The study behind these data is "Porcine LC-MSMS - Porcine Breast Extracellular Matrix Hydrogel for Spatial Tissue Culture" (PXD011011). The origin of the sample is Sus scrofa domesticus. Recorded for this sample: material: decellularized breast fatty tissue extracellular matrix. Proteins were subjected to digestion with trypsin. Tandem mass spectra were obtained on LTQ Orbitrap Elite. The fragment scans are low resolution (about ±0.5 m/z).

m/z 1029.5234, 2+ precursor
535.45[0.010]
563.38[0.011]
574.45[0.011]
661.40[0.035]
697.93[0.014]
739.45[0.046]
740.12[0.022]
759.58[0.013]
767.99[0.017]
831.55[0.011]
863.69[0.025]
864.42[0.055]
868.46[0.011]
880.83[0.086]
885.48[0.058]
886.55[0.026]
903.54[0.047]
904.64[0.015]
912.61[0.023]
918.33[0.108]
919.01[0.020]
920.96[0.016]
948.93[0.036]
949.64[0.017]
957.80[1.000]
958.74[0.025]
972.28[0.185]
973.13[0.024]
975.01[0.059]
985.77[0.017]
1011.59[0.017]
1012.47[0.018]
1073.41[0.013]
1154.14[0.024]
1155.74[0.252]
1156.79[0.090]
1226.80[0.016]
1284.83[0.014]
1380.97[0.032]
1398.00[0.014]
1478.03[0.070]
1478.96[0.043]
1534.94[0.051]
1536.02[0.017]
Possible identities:
* GSPGPQGPPGAP(+15.99)GPGGISGITGAR, probability 0.70
Precursor neutral mass: 2057.032 Da
Annotation: 574.45 = y6, 739.45 = y17++, 831.55 = y9, 880.83 = y20++, 885.48 = b11-H2O, 903.54 = b11, 904.64 = b11 M+1, 957.80 = y22++, 1155.74 = y13, 1156.79 = y13 M+1, 1380.97 = y16, 1478.03 = y17, 1478.96 = y17 M+1, 1534.94 = y18, 1536.02 = y18 M+1